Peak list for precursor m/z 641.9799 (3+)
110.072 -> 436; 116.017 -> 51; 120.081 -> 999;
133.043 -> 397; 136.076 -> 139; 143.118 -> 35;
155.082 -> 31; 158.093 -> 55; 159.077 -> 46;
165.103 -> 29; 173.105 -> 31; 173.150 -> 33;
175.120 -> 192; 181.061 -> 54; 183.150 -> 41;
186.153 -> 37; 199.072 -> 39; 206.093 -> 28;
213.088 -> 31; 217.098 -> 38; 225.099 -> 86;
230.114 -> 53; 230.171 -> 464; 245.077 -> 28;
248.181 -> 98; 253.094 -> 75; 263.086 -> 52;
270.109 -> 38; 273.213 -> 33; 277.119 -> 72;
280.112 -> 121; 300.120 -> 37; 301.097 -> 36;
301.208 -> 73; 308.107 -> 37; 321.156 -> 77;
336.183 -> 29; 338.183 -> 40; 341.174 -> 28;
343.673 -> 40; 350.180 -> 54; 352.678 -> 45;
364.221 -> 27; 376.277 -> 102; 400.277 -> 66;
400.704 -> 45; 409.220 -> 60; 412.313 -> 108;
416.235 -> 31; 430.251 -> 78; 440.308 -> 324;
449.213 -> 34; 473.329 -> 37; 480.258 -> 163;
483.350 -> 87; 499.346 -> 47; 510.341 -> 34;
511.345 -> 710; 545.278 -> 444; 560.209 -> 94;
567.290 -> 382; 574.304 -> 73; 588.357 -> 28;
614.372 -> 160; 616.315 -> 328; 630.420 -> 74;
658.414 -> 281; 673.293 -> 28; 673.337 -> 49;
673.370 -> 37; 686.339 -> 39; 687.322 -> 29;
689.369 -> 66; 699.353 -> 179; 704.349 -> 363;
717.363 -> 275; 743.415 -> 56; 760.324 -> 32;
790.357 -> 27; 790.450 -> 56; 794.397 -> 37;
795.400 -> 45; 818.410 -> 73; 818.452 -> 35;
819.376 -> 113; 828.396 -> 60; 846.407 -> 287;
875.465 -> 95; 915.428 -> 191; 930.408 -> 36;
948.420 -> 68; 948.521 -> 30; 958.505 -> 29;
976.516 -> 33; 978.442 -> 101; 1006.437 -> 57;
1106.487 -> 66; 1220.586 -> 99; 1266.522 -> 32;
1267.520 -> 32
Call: (+229.16)-PLAFC(+57.02)GTEN(+0.98)HSAAYR (near certain)
PTMs: a TMT 6/10/11-plex tag on the N-terminus, carbamidomethylation on C5 and deamidation on N9 | Bonds covered: 13 of 14
Fragment assignments: 110.07 (immonium H); 120.08 (immonium F); 133.04 (immonium C(cam)); 136.08 (immonium Y); 158.09 (y1-NH3); 159.08 (internal GT); 175.12 (y1); 225.10 (internal HS); 230.11 (internal SAA); 230.17 (cleaved tag); 245.08 (internal EN(+0.98)); 253.09 (internal N(+0.98)H); 280.11 (internal FC(+57.02)-CO); 308.11 (internal FC(+57.02)); 321.16 (y2-NH3); 338.18 (y2); 343.67 (y6-H2O^2); 352.68 (y6^2); 409.22 (y3); 412.31 (a2); 440.31 (b2); 480.26 (y4); 483.35 (a3); 511.35 (b3); 567.29 (y5); 630.42 (a4); 658.41 (b4); 686.34 (y6-H2O); 687.32 (y6-NH3); 704.35 (y6); 790.36 (y14-H2O^2); 790.45 (a5); 818.45 (b5); 819.38 (y7); 875.47 (b6); 930.41 (y8-H2O); 948.42 (y8); 948.52 (a7); 958.51 (b7-H2O); 976.52 (b7); 1106.49 (y10); 1220.59 (b9); 1266.52 (y11); 1267.52 (y11+i)

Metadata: The sample is from Mus musculus. The sample: strain: C57BL/6J; material: pancreatic islets.